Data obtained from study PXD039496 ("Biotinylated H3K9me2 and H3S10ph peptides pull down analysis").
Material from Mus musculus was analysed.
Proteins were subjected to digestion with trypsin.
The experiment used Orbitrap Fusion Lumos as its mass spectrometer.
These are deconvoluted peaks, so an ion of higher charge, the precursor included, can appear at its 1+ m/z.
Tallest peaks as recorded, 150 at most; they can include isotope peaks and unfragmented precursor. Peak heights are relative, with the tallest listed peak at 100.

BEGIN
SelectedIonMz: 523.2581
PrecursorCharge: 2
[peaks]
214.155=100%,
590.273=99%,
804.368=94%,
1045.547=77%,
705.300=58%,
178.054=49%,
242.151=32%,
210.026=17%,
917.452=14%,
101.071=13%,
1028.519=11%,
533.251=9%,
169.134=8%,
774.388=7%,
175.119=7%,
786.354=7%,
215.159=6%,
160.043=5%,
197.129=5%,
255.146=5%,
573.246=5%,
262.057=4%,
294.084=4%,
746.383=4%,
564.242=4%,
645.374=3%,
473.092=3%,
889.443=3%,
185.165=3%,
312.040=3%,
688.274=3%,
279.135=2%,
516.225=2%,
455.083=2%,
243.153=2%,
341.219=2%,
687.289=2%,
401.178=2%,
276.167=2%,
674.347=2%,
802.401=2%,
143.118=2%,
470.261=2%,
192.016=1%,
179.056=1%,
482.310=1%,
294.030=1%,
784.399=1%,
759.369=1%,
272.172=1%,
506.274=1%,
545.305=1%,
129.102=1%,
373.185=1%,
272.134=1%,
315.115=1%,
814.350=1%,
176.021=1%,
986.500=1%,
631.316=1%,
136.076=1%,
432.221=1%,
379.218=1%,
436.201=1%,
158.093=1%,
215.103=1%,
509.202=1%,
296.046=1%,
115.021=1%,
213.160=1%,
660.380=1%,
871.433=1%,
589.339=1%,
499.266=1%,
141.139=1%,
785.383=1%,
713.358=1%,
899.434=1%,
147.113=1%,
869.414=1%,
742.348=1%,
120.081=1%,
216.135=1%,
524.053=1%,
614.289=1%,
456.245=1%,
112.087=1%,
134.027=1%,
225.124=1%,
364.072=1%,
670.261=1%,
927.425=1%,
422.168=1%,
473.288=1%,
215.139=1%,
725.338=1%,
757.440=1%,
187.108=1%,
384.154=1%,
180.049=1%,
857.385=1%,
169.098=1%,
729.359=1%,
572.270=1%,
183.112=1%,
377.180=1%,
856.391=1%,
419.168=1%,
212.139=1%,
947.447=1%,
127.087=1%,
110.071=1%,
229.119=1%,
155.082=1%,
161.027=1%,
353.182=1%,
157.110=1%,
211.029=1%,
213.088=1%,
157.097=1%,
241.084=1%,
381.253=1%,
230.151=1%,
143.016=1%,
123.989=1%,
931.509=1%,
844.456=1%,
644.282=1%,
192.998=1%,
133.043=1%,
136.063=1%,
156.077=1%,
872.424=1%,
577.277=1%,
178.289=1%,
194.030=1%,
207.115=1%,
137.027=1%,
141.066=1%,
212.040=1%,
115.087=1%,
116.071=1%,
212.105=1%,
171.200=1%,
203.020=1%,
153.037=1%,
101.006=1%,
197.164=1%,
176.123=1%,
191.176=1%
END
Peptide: (cam)-ALVDGPC(cam)TR (0.85) or other (0.15)
Modifications: carbamidomethylation on the N-terminus and carbamidomethylation on C7; Molecular formula: C42H72N14O15S; Intensity explained: 62%; Cleavages seen: 8 of 8; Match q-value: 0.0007
Fragment ions: 175.119 = y(1), 276.167 = y(2), 436.201 = y(3), 533.251 = y(4), 590.273 = y(5), 705.300 = y(6), 804.368 = y(7), 917.452 = y(8), 242.151 = b(2), 341.219 = b(3), 456.245 = b(4), 157.110 = y(1)-H2O, 158.093 = y(1)-NH3, 419.168 = y(3)-NH3, 516.225 = y(4)-NH3, 573.246 = y(5)-NH3, 687.289 = y(6)-H2O, 688.274 = y(6)-NH3, 786.354 = y(7)-H2O, 899.434 = y(8)-H2O, 101.071 = a(1), 214.155 = a(2), 127.087 = int. GP-CO, 155.082 = int. GP, 185.165 = int. LV-CO, 187.108 = int. VD-CO, 213.160 = int. LV, 215.103 = int. VD, 315.115 = int. GPC(cam), 112.087 = immonium R-NH3, 133.043 = immonium C(cam), 176.123 = y(1) isotope, 215.159 = a(2) isotope, 243.153 = b(2) isotope